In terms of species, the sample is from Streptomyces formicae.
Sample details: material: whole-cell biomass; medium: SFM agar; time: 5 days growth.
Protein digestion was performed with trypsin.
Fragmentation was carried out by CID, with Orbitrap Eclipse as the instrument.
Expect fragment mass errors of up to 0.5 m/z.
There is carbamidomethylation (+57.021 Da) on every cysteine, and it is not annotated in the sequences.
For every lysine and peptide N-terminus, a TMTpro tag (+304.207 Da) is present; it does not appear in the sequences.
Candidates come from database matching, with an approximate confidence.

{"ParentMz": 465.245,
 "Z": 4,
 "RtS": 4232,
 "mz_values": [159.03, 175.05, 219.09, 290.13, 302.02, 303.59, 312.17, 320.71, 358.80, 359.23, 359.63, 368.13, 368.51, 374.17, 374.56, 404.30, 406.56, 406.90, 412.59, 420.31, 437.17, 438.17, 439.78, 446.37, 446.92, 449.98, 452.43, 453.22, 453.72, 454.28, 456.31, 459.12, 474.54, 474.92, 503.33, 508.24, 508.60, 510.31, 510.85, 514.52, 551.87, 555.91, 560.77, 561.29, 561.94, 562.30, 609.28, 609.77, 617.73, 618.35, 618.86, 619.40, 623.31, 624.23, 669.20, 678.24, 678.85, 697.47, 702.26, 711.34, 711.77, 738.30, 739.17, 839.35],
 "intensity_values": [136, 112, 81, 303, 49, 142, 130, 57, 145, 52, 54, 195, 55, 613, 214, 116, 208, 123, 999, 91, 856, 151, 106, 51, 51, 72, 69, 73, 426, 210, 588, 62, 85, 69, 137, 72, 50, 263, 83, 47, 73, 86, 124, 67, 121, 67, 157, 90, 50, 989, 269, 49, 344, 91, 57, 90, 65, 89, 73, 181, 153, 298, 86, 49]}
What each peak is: 175.05: y1 | 290.13: y2 | 437.17: y3 | 219.09: y3^2 | 623.31: y4 | 738.30: y5 | 839.35: y6 | 420.31: y6^2 | 678.24: y10^2 | 404.30: b1 | 503.33: b2 | 320.71: b3^2 | 453.72: b5^2 | 510.31: b6^2 | 560.77: b7^2 | 374.17: b7^3 | 618.35: b8^2 | 412.59: b8^3 | 711.34: b9^2 | 551.87: b7-18^2 | 159.03: W immonium | 438.17: y3 M+1 | 624.23: y4 M+1 | 739.17: y5 M+1
Interpretation: VVHEHLTDWFDR, confident, 99%
Mods: only the fixed ones
Formula: C79[13C]7H125N21[15N]2O23
Monoisotopic mass: 1856.9494 Da
Share of listed intensity explained: 60%
Bond coverage: 10 of 11
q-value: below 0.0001
Source protein: DNA gyrase subunit B (gyrB, A0ABY3WC08)
Location: 404-415